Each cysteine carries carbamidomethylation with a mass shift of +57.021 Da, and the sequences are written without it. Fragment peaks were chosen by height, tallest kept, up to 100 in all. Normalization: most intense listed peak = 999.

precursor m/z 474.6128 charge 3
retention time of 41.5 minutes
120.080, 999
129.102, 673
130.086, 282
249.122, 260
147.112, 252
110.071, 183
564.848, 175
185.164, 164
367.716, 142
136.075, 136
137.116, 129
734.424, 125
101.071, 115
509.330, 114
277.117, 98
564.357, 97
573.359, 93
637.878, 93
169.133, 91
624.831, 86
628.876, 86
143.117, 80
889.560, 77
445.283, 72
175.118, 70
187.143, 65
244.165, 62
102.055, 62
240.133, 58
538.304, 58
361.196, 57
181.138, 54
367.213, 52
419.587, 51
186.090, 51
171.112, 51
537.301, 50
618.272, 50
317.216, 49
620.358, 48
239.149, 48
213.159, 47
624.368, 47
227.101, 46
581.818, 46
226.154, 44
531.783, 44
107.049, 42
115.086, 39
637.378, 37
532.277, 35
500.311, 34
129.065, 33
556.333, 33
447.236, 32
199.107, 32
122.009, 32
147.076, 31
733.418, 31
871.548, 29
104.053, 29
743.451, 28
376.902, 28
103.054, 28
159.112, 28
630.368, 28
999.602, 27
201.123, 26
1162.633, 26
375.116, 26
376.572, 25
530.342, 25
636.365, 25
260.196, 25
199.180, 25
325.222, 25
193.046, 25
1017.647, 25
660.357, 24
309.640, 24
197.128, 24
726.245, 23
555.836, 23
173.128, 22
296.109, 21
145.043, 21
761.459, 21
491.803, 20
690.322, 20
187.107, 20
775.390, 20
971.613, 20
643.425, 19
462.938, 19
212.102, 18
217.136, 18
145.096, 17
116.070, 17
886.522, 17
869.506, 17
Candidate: FEQKGFRLVGLK [0.99]
PTMs: none
Elemental formula: C67H108N18O16
Monoisotopic mass: 1420.8191 Da
Precursor error: -1.8 ppm
Bond coverage: 8 of 11
Protein match: Nucleoside diphosphate kinase A (NME1, P15531)
Protein's organism: Homo sapiens
Observed mass: 1420.817 Da
Ion assignments: [(101.071, "Imm-Q"), (102.055, "Imm-E"), (120.080, "Imm-F"), (129.102, "y1-18"), (130.086, "y1-17"), (147.112, "y1"), (159.112, "y3^2+"), (249.122, "a2"), (260.196, "y2"), (277.117, "b2"), (317.216, "y3"), (361.196, "internal GFR"), (445.283, "y8^2+"), (447.236, "b7^2+"), (509.330, "y9^2+"), (564.848, "y10-17^2+"), (573.359, "y10^2+"), (581.818, "b10^2+"), (628.876, "y11-18^2+"), (637.878, "y11^2+"), (889.560, "y8"), (1017.647, "y9"), (1162.633, "b10")]

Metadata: Sample source (organism): Homo sapiens. Cleavage enzyme: trypsin. Precursors were fragmented using HCD.